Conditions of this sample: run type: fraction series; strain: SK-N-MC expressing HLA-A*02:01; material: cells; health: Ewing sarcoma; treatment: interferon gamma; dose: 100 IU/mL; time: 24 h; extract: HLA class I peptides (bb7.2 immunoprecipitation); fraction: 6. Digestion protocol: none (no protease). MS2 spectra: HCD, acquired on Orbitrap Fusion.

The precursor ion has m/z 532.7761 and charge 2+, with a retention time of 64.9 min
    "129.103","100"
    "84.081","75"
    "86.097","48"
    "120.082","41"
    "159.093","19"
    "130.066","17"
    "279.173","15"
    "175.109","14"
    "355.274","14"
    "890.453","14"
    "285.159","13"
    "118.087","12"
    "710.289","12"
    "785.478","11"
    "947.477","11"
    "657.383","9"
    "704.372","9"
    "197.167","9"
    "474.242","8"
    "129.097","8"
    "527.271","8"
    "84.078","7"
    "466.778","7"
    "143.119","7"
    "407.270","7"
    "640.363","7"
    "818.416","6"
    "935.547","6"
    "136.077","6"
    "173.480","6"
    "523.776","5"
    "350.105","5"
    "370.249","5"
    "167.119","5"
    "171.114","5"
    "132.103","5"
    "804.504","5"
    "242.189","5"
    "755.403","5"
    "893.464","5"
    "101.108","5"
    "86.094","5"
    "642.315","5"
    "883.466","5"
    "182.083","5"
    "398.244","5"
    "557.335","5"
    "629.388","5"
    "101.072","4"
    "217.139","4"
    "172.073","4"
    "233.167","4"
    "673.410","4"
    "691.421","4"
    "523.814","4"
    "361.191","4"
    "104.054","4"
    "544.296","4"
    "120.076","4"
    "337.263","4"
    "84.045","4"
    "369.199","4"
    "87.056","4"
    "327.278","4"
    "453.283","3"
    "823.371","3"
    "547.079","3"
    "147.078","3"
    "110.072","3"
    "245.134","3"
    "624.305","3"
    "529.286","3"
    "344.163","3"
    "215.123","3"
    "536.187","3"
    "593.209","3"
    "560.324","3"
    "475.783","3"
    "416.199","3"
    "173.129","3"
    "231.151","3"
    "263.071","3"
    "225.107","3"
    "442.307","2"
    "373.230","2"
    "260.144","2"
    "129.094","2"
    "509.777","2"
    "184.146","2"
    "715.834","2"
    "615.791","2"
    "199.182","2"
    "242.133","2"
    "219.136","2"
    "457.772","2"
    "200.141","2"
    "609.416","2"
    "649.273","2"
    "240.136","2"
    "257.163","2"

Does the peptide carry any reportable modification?
Yes. To report: oxidation on M6.

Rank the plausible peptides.
KIISDM[Oxidation]WGV (99%)

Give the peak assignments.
{"Imm-K-NH3": 84.081, "Imm-L/I": 86.097, "a1": 101.108, "Imm-M": 104.054, "y1": 118.087, "Imm-W": 159.093, "y2": 175.109, "b2": 242.189, "b5^2": 279.173, "a3": 327.278, "b3-H2O": 337.263, "int. SDM[Oxidation]": 350.105, "b3": 355.274, "y3": 361.191, "b4": 442.307, "b8^2": 474.242, "parent-H2O^2": 523.776, "int. SDM[Oxidation]W": 536.187, "b5": 557.335, "b6": 704.372, "y6": 710.289, "y7": 823.371, "b7": 890.453, "b8": 947.477}
Apparently also in the isolation window: KMLGNIKFI (2+), giving y1 132.103, b2 260.144, b3 373.230, y3 407.270, b5 544.296, b6 657.383, y6 691.421, b7 785.478, y7 804.504, y8 935.547